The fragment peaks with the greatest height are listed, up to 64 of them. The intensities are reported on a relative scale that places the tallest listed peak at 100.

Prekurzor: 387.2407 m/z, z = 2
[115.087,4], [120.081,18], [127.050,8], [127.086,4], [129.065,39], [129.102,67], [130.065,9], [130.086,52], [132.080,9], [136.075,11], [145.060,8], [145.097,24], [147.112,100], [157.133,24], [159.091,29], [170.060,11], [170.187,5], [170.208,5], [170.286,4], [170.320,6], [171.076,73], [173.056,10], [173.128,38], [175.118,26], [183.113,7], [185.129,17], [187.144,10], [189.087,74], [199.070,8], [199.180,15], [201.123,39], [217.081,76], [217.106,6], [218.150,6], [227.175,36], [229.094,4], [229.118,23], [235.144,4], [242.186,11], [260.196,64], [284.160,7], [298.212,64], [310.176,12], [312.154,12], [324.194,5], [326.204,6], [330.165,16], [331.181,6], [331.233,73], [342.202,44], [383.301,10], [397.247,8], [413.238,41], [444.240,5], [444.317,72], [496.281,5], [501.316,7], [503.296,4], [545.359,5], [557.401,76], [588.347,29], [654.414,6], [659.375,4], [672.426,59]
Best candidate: TDLLAIK, 99%
Molecular formula: C35H64N8O11 | Precursor error: -3.4 ppm | Explained intensity: 68% | Bonds covered: 6 of 6 | Residues the ladder does not order: none
Annotated peaks:
129.102	y1-H2O
130.086	y1-NH3
147.112	y1
157.133	internal-LA-CO
185.129	internal-LA
189.087	a2
199.070	b2-H2O
199.180	internal-LL-CO
201.123	internal-DL-CO
217.081	b2
227.175	internal-LL
229.118	internal-DL
242.186	y2-H2O
260.196	y2
298.212	internal-LLA
312.154	b3-H2O
330.165	b3
331.233	y3
342.202	internal-DLL
413.238	internal-DLLA
444.317	y4
557.401	y5
654.414	y6-H2O
672.426	y6

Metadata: Enzymatic digestion was performed using trypsin. The mass spectrometer used was Orbitrap Exploris 480, with HCD as the fragmentation method.